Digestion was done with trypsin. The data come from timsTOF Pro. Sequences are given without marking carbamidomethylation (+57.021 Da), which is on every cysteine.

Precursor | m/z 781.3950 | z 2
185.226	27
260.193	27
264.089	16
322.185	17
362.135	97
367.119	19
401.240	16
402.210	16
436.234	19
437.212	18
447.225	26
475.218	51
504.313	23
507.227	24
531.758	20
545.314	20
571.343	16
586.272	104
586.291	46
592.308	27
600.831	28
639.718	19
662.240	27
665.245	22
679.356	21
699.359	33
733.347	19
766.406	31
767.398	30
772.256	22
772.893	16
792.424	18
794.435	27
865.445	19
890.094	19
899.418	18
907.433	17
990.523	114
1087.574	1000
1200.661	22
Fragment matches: 322.185 [y2 +FR] | 437.212 [y3 +D] | 792.424 [y6 +ILE] | 990.523 [y8 +PT] | 1087.574 [y9 +P] | 1200.661 [y10 +L] | 600.831 [y10++] | 362.135 [b3 +TME] | 475.218 [b4 +L] | 865.445 [b8-H2O] | 447.225 [a4] | 772.893 [p-NH3++]
Peptide matches:
- TMELPPTILEDFR (confidence 0.99)
Modifications: none; Molecular formula: C70H112N16O22S; Mass error: -6.6 ppm; Explained intensity: 66%; Bond coverage: 6 of 12; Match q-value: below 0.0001; Neutral mass: 1560.775 Da